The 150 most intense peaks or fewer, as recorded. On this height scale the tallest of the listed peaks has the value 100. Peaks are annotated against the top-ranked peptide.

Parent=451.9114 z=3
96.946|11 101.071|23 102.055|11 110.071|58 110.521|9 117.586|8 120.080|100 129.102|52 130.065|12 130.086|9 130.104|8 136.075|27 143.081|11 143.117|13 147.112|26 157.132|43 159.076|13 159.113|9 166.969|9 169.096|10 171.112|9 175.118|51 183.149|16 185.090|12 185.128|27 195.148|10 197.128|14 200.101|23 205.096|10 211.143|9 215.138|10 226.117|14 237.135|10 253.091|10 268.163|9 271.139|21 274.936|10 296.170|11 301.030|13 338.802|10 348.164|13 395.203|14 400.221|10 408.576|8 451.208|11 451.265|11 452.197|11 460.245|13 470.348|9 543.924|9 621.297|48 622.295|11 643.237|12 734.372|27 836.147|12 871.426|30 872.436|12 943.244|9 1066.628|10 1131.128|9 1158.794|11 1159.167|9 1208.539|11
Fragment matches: 175.118: y(1), 395.203: y(3), 621.297: y(5), 734.372: y(6), 871.426: y(7), 185.128: b(2), 157.132: a(2), 271.139: internal AAQ, 101.071: immonium Q, 102.055: immonium E, 110.071: immonium H, 136.075: immonium Y, 622.295: y(5) M+1, 872.436: y(7) M+1
Match: LAAQVHLPEGYR
Confidence: very high
Modified residues: none
Monoisotopic mass: 1352.7201 Da
Intensity explained: 37%
Bonds covered: 6 of 11
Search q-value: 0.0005
Protein: Cation efflux system protein CzcA (czcA, A0A0K2GHG2)
Position in protein: 847-858
Order not fixed by the main ion series: L1-A2, A3-V5, P8-E9, G10-Y11

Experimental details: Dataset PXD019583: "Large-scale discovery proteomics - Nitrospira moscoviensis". The biological material was derived from Nitrospira moscoviensis. Sample conditions: run type: fraction series; strain: M-1; genome: NZ_CP011801.1; material: cells; medium: NOB mineral salts medium with nitrite; setting: membrane bioreactor, steady state; extract: soluble protein fraction, high pH reversed-phase fractionated; fraction: high pH fraction 4. Proteolysis: trypsin. MS/MS acquired on Q Exactive.